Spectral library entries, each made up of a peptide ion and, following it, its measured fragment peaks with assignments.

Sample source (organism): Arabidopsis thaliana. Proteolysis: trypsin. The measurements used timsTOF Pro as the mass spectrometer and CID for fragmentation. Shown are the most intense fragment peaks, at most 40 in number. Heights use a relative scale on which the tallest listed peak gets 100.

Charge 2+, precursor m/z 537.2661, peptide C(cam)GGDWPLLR
256.112 7
268.044 5
324.228 5
343.221 6
372.110 5
373.094 6
390.110 11 b4+
401.289 7 y3+
410.167 10
415.205 9
447.136 6
456.326 5
464.214 9
481.319 17 y4-NH3+
498.347 100 y4+
498.395 5
526.188 6
528.765 5 prec-NH3++
528.797 5
531.175 16
544.347 5
560.161 9
560.182 5
571.320 5
587.312 13
614.404 5
667.400 12 y5-NH3+
684.430 40 y5+
684.448 15
684.470 6
685.414 9
745.375 5
765.921 5
768.438 8
799.460 10 y6+
856.450 10
856.491 76 y7+
913.494 11 y8+
913.527 8
914.522 10
ID confidence: 99%

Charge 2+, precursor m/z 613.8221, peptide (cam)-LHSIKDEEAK
280.179 4 a2+
291.152 2
308.173 9 b2+
308.181 4
347.197 5 y3+
395.207 6 b3+
444.254 3
458.231 2 y4-H2O+
462.287 2
476.247 6 y4+
490.282 6 b4-H2O+
511.258 2
519.776 2 y9-H2O++
526.270 3
526.782 4
531.767 3 b9-H2O++
540.774 4 b9++
555.237 2
567.799 2
568.275 2
573.293 4
582.314 5
591.269 9 y5+
595.816 4
719.373 10 y6+
733.405 4 b6-H2O+
745.417 2
751.420 3 b6+
773.385 5
832.463 9
880.478 3
907.475 3
910.436 4
919.483 26 y8+
920.513 4
1038.571 5
1056.547 41 y9+
1181.637 13
1208.652 20
1226.653 100 prec+
ID confidence: 85%